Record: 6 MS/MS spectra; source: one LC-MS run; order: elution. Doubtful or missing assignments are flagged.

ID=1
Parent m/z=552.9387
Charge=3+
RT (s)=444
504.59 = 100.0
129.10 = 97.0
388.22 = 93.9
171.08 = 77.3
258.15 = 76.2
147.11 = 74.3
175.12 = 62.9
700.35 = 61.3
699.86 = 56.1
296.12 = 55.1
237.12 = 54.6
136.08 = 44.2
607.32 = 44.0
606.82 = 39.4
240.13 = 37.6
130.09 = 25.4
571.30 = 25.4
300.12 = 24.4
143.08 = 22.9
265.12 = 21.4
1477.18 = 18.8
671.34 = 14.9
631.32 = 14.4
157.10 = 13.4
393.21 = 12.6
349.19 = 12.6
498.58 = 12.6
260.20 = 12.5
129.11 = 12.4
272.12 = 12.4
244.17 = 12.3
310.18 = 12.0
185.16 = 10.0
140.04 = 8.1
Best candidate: no confident match

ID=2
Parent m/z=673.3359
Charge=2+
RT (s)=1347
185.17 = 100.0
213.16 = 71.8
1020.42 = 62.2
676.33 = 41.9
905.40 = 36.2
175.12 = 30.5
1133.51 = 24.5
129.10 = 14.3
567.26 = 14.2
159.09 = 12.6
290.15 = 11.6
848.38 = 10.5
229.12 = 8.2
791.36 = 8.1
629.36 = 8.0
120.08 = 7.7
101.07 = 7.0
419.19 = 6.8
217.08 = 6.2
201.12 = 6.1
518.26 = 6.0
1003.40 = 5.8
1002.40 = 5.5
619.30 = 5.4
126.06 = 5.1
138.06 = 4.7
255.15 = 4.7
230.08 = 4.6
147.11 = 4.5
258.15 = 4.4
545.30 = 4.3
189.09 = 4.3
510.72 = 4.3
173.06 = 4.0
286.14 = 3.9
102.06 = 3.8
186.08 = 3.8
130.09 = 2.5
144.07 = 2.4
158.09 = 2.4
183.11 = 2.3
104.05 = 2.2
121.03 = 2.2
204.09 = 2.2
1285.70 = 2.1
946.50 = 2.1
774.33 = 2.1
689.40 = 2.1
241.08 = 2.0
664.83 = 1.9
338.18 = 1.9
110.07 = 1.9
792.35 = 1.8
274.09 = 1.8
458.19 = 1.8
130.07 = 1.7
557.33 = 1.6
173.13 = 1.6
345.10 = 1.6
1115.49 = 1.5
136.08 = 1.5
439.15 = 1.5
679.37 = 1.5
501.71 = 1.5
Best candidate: no reliable match

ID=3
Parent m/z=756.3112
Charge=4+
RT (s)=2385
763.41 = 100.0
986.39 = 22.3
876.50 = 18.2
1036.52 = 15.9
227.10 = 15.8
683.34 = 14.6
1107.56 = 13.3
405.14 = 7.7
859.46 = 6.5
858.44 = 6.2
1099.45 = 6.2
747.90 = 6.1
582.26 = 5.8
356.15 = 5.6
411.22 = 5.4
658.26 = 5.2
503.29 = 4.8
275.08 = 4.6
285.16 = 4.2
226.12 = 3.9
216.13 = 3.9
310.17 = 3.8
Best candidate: no confident match

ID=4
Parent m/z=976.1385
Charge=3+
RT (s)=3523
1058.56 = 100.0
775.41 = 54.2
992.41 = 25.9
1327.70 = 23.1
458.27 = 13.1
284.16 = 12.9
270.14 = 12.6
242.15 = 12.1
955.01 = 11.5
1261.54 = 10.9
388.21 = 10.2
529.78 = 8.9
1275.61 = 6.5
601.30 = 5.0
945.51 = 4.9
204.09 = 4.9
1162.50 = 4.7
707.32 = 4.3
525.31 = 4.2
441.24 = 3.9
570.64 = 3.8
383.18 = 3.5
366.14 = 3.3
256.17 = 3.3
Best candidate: unidentified

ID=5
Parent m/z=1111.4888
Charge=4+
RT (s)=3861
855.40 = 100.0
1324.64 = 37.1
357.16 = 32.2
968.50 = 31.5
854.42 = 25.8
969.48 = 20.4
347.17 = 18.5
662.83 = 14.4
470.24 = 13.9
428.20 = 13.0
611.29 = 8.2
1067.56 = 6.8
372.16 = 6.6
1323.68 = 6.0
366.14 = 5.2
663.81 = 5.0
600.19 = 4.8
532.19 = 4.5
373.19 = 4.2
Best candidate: unidentified

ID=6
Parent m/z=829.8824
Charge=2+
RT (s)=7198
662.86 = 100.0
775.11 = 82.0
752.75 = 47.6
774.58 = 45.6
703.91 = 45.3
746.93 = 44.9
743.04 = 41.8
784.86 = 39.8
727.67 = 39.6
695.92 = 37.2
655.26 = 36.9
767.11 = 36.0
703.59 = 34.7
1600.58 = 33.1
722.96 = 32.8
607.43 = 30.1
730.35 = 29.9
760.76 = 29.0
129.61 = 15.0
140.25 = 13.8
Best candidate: C(cam)TAQNPLGSTDTHTR (uncertain)
Annotated peaks: 730.35 is y6, 655.26 is b6-NH3

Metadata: Organism(s): Mus musculus. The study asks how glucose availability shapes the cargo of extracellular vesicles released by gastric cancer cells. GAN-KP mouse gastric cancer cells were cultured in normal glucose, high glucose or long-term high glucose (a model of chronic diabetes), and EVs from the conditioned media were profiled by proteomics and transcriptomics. Proteolysis was carried out with trypsin. Instrument: Q Exactive.